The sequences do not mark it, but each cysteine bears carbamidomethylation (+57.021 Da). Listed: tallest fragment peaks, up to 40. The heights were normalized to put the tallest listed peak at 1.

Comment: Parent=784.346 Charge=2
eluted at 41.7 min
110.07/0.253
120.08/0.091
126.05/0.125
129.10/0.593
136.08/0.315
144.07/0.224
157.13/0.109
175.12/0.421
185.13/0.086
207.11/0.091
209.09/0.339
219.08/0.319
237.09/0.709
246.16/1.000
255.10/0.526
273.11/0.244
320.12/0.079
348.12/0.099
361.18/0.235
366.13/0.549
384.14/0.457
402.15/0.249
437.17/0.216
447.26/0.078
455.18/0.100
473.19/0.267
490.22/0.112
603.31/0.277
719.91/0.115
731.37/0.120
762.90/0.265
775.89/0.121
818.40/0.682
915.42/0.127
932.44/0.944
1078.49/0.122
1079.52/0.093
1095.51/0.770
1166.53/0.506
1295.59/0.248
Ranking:
- [Acetyl]-ETEAYNSQIEDAR	0.85
Mods: acetylation on the N-terminus | Molecular formula: C64H98N18O28 | Calculated mass: 1566.6798 Da | Backbone bonds with an ion: 11 of 12 | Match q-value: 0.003 | Species: Dreissena polymorpha
Fragment annotation: 175.12 -> y_1; 246.16 -> y_2; 361.18 -> y_3; 490.22 -> y_4; 603.31 -> y_5; 731.37 -> y_6; 818.40 -> y_7; 932.44 -> y_8; 1095.51 -> y_9; 1166.53 -> y_10; 1295.59 -> y_11; 273.11 -> b_2; 402.15 -> b_3; 473.19 -> b_4; 915.42 -> y_8-NH3; 255.10 -> b_2-H2O; 384.14 -> b_3-H2O; 455.18 -> b_4-H2O; 144.07 -> a_1; 136.08 -> Y immonium

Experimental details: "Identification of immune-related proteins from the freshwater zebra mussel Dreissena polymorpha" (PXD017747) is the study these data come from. Species sampled: Dreissena polymorpha. The proteins underwent trypsin digestion. Measurements were performed with Q Exactive HF as the instrument.